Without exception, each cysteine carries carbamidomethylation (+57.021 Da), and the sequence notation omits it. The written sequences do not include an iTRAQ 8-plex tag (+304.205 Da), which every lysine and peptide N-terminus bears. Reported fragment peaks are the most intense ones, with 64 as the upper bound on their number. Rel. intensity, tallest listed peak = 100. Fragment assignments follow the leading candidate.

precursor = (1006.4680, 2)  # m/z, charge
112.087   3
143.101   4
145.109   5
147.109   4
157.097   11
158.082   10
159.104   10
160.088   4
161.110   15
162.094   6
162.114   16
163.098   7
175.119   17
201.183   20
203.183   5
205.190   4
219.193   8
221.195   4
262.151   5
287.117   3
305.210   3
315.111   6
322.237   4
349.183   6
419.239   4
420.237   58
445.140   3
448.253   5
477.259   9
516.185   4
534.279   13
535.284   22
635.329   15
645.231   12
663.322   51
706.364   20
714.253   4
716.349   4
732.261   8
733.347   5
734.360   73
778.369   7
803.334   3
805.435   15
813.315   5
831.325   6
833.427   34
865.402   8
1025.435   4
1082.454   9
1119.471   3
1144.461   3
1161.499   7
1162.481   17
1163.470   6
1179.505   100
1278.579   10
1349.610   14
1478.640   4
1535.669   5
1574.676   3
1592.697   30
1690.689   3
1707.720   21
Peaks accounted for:
  112.087 imm R-NH3
  175.119 y1
  262.151 y2
  305.210 tag ion
  315.111 internal PGC
  349.183 y3
  420.237 b1
  448.253 y4
  477.259 b2
  516.185 internal PGCSGG
  534.279 b3
  535.284 y5
  635.329 a4
  663.322 b4
  706.364 a5
  716.349 b5-H2O
  734.360 b5
  778.369 y8
  805.435 a6
  833.427 b6
  865.402 y9
  1025.435 y10
  1082.454 y11
  1161.499 y12-H2O
  1162.481 y12-NH3
  1179.505 y12
  1278.579 y13
  1349.610 y14
  1478.640 y15
  1535.669 y16
  1574.676 y17-H2O
  1592.697 y17
Proposed sequence: DGGEAVPGCSGGESVSSR, probability 99%
Molecular formula: C72[13C]7H130N25[15N]O33S
Monoisotopic mass: 2010.9220 Da
Precursor error: -0.3 ppm
Explained intensity: 72%
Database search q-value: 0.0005
From protein: Frustulin 3 (Fru3, B7FWP1)
Precursor neutral mass: 2010.921 Da

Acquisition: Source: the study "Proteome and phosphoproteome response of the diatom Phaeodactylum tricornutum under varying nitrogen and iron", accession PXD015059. The origin of the sample is Phaeodactylum tricornutum. Experimental condition: material: cells. The protease here was trypsin. Data were collected on LTQ Orbitrap Velos.